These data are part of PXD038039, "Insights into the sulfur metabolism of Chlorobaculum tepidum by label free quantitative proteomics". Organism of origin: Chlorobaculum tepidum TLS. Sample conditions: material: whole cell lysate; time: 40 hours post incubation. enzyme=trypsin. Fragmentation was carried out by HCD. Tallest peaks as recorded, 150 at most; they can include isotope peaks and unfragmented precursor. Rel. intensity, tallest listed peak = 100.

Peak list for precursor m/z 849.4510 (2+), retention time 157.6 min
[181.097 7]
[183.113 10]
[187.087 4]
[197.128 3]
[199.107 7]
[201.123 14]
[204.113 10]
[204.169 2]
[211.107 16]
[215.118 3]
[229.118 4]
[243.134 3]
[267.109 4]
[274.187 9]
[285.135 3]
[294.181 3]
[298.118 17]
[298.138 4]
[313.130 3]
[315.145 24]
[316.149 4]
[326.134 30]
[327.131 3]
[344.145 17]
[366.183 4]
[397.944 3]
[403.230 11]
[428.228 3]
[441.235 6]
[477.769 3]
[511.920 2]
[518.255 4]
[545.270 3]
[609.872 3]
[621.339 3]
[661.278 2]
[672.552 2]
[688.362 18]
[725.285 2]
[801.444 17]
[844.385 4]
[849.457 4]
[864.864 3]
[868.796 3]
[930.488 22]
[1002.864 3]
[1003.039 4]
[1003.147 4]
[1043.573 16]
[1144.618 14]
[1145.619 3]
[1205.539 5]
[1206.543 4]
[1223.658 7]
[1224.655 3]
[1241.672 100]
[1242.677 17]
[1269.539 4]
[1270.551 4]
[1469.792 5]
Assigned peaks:
| m/z | ion |
|---|---|
| 274.19 | y2+ |
| 403.23 | y3+ |
| 518.26 | y4+ |
| 688.36 | y6+ |
| 801.44 | y7+ |
| 930.49 | y8+ |
| 1043.57 | y9+ |
| 1144.62 | y10+ |
| 1241.67 | y11+ |
| 621.34 | y11++ |
| 1469.79 | y13+ |
| 229.12 | b2+ |
| 344.15 | b3+ |
| 1223.66 | y11-H2O+ |
| 211.11 | b2-H2O+ |
| 326.13 | b3-H2O+ |
| 201.12 | a2+ |
| 181.10 | internal PT-H2O |
| 199.11 | internal PT |
| 243.13 | internal IE |
| 441.24 | internal PTIE |
| 1145.62 | y10+ 13C |
| 1224.66 | y11-H2O+ 13C |
| 1242.68 | y11+ 13C |
Call: EVDLPTIEIGLDEVR
Conf.: 0.99
Lower-ranked matches: none found
Elemental formula: C74H124N18O27
Precursor mass error: -0.5 ppm
Intensity explained: 68%
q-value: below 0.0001
Protein's organism: Chlorobaculum tepidum
Order taken from the database: E1-V2, G10-L11, V14-R15